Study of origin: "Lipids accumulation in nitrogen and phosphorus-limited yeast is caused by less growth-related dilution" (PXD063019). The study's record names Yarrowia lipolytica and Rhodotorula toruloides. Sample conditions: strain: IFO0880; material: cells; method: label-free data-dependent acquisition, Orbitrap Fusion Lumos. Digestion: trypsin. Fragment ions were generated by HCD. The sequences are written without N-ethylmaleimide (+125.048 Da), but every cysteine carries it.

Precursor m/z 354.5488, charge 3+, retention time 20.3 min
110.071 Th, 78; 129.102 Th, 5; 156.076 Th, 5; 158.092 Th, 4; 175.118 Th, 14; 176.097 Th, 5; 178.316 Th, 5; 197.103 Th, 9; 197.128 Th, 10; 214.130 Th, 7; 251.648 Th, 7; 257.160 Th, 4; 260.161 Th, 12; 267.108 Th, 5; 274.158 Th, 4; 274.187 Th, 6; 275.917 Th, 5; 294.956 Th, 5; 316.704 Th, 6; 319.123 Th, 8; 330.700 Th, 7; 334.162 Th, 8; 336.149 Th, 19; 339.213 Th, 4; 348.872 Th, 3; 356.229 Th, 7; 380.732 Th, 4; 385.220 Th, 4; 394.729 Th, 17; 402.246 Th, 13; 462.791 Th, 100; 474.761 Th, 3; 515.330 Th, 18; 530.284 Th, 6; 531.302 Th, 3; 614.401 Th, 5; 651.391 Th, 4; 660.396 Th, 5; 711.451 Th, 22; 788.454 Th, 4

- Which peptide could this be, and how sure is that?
  HGRPVLQVR
Confidence: firm, 99%
Could also be: none close

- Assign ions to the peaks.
  y1 = 175.118; y2 = 274.187; y3 = 402.246; y4 = 515.330; y5 = 614.401; y6 = 711.451; y6++ = 356.229; y8++ = 462.791; b3++ = 176.097; b5++ = 274.158; b6 = 660.396; b6++ = 330.700; b7 = 788.454; b7++ = 394.729; y1-NH3 = 158.092; y2-NH3 = 257.160; y3-NH3 = 385.220; b3-NH3 = 334.162; b5-NH3 = 530.284; parent-NH3+++ = 348.872; internal PV = 197.128; internal GR = 214.130; Imm-H = 110.071

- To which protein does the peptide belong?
  protein-tyrosine-phosphatase (AAT19DRAFT_14522, A0A2T0A857, Rhodotorula toruloides), residues 456 to 464; the same sequence is also encoded elsewhere (other genes: 3).

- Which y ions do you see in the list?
  y1, y2, y3, y4, y5, y6 and y8.

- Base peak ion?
  The signal at m/z 462.791 is annotated y8++: the last 8 residues (GRPVLQVR), charge 2+.